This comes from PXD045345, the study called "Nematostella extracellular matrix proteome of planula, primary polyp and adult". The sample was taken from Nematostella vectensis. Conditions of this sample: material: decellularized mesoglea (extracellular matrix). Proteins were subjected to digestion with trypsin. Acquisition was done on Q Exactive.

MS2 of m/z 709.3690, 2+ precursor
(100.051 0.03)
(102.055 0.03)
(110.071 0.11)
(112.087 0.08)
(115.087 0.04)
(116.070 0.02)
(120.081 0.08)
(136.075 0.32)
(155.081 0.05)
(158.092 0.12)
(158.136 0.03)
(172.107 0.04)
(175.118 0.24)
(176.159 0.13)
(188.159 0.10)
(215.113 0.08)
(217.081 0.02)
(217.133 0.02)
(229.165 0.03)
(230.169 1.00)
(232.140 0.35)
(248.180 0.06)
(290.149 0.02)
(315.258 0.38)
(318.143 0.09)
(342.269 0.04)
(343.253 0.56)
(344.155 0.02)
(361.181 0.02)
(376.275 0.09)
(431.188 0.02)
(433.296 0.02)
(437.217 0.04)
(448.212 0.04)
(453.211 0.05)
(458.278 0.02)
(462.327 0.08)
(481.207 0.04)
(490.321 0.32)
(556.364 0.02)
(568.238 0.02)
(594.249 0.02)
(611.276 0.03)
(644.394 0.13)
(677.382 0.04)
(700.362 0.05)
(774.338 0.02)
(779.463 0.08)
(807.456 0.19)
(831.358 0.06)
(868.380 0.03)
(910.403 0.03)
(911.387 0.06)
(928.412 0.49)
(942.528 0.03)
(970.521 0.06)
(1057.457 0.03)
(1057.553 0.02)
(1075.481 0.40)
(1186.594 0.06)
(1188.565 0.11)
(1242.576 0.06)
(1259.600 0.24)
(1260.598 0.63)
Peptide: (tmt)-IFPGYYSEGR - almost certain
Molecular formula: C64[13C]4H97N14[15N]O18; Monoisotopic mass: 1416.7241 Da; Error: -0.4 ppm; Bonds covered: 9 of 9; Protein match: Fe2OG dioxygenase domain-containing protein (NEMVEDRAFT_v1g234891, A7S477); Taxon: Nematostella vectensis; Measured neutral mass: 1416.723 Da; Stretches of unproven order: none
Identified fragments:
- tag ion, 230.169
- b1, 343.253
- y8, 928.412
- y9, 1075.481
- a1, 315.258
- y2, 232.140
- b2, 490.321
- Y immonium, 136.075
- y1, 175.118
- b5, 807.456
- b4, 644.394
- y1-NH3, 158.092
- int PGY, 318.143
- a2, 462.327
- a5, 779.463
- y2-NH3, 215.113
- R-NH3 immonium, 112.087
- F immonium, 120.081
- b6, 970.521
- y8-NH3, 911.387
- y7, 831.358
- b8, 1186.594
- parent-H2O^2, 700.362
- int PG, 155.081
- y4, 448.212
- int PGYY, 481.207
- y5, 611.276
- E immonium, 102.055
- y8-H2O, 910.403
- a6, 942.528
- y3, 361.181
- y6, 774.338
- int PGYYS, 568.238
- y4-NH3, 431.188
- int SE, 217.081
- b7, 1057.553
- y3-NH3, 344.155
- y5-NH3, 594.249